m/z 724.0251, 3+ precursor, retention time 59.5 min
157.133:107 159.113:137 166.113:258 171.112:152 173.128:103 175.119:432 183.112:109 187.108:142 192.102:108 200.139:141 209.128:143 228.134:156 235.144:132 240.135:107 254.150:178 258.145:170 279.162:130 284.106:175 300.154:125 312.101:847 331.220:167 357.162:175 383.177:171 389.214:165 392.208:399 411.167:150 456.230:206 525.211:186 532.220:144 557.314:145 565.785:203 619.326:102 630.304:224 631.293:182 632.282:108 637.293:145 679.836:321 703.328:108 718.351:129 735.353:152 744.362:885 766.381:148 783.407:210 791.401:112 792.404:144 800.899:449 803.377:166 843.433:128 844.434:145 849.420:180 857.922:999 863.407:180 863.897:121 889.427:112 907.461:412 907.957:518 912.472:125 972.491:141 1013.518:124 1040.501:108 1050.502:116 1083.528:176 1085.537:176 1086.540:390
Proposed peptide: C(+125.05)KVNIEVEFAEPEPERR
How sure: 0.99
Modified residues: N-ethylmaleimide on C1
Chemical formula: C94H148N26O31S
Calculated mass: 2169.0525 Da
Intensity explained: 53%
Source protein: Titin (Ttn, A0A8I5ZUN3)
Residues: 1154-1170
Measured neutral mass: 2169.053 Da
What each peak is: 166.113 is y2++, 175.119 is y1, 200.139 is int. NI-CO, 228.134 is int. NI, 279.162 is y4++, 331.220 is y2, 357.162 is b2, 392.208 is y6++, 456.230 is b3, 557.314 is y4, 565.785 is y9++, 630.304 is y10++, 679.836 is y11++, 718.351 is precursor-NH3+++, 735.353 is y12-H2O++, 744.362 is y12++, 766.381 is y6-NH3, 783.407 is y6, 800.899 is y13++, 849.420 is y14-NH3++, 857.922 is y14++, 907.461 is y15++, 907.957 is y15++ isotope, 1040.501 is b8, 1085.537 is precursor++

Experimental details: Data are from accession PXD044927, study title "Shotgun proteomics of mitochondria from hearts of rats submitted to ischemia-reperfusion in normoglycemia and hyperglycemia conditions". Biological source: Rattus norvegicus. The sample: material: cardiac mitochondria; treatment: ex vivo ischemia-reperfusion; medium: hyperglycemic Krebs-Henseleit buffer. The proteins had been digested by trypsin. Instrument for these spectra: Q Exactive HF.